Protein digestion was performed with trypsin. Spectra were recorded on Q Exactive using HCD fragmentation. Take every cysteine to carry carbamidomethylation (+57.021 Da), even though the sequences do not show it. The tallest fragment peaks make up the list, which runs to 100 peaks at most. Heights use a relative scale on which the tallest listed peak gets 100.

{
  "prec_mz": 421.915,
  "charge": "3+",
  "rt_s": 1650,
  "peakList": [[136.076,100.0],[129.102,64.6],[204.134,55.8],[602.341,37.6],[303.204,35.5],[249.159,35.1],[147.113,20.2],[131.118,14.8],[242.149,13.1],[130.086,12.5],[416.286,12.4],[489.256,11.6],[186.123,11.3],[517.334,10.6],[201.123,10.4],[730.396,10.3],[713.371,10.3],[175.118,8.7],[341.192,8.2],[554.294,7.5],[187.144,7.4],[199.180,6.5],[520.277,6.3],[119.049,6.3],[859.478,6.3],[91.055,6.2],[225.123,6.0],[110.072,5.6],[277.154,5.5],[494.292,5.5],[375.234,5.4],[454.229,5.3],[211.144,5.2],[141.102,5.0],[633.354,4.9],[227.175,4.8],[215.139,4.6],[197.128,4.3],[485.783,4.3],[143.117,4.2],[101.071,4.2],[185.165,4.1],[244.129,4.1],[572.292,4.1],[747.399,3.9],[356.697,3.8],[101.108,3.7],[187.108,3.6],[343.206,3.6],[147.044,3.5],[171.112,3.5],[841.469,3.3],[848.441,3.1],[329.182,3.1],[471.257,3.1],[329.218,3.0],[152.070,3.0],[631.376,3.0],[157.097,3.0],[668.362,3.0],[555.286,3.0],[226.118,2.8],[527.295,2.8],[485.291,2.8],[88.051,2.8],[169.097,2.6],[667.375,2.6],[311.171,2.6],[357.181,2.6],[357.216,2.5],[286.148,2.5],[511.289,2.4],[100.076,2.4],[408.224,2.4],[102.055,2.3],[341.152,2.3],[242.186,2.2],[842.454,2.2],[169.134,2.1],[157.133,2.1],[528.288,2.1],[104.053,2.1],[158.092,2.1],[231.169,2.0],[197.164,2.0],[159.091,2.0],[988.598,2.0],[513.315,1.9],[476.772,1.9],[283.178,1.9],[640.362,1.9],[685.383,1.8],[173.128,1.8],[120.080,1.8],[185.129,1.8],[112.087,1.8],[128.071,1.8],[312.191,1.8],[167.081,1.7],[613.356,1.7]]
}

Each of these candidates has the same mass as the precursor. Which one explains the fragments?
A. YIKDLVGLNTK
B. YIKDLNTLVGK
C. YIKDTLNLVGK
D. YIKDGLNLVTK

Candidate B, YIKDLNTLVGK.

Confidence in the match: 99%
Peak labels: imm Y (136.08), y1-H2O (129.10), y2 (204.13), y3 (303.20), a2 (249.16), y1 (147.11), y1-NH3 (130.09), y4 (416.29), y2-H2O (186.12), y5 (517.33), TL-CO internal (187.14), b4 (520.28), y8 (859.48), b2 (277.15), y9²⁺ (494.29), b5 (633.35), TL internal (215.14), TL-H2O internal (197.13), y9-NH3²⁺ (485.78), KD internal (244.13), b6 (747.40), imm K (101.11), y2-NH3 (187.11), y8-H2O (841.47), b7 (848.44), LNT internal (329.18), KDLN internal (471.26), y6 (631.38), VG internal (157.10), y9-H2O²⁺ (485.29), LNT-H2O internal (311.17), IK internal (242.19), y8-NH3 (842.45), y6-H2O (613.36)